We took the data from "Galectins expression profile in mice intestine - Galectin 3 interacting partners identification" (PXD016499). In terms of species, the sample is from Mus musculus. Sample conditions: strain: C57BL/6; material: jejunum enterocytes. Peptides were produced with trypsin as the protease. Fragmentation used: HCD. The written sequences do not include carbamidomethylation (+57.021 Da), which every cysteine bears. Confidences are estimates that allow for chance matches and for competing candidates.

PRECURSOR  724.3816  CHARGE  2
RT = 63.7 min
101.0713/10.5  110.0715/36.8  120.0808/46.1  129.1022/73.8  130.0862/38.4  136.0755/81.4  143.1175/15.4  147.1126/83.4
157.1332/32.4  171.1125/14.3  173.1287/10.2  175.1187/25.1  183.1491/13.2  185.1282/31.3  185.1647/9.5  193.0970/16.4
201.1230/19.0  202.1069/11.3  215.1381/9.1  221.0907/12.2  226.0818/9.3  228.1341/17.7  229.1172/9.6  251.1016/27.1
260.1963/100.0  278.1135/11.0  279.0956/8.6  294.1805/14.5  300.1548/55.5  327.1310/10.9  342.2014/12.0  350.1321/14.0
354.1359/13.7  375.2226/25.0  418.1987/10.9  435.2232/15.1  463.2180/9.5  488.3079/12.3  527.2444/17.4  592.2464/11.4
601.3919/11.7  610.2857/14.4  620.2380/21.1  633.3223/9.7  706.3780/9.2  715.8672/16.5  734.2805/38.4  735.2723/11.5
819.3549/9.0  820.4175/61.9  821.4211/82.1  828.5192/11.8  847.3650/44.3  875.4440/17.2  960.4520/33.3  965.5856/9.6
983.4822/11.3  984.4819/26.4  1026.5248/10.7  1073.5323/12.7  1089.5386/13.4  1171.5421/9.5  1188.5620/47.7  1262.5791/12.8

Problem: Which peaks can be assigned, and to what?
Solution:
101.0713	imm(Q)
110.0715	imm(H)
129.1022	y1-18
130.0862	y1-17
147.1126	y1
226.0818	b2
260.1963	y2
342.2014	internal LLD
354.1359	b3
375.2226	y3
488.3079	y4
592.2464	a5
601.3919	y5
620.2380	b5
715.8672	p-17^2
734.2805	b6
828.5192	y7
847.3650	b7
960.4520	b8
965.5856	y8
1073.5323	b9
1171.5421	b10-17
1188.5620	b10

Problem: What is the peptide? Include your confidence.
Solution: (pyro)-QNQEHNILLDIK (confidence 99%)
Probably co-isolated: LADYYPINSDFK, 2+, precursor 723.35. Ions: b2 185.1282, y2 294.1805, b3 300.1548, b4 463.2180, y5 610.2857, y7 820.4175, y8 983.4822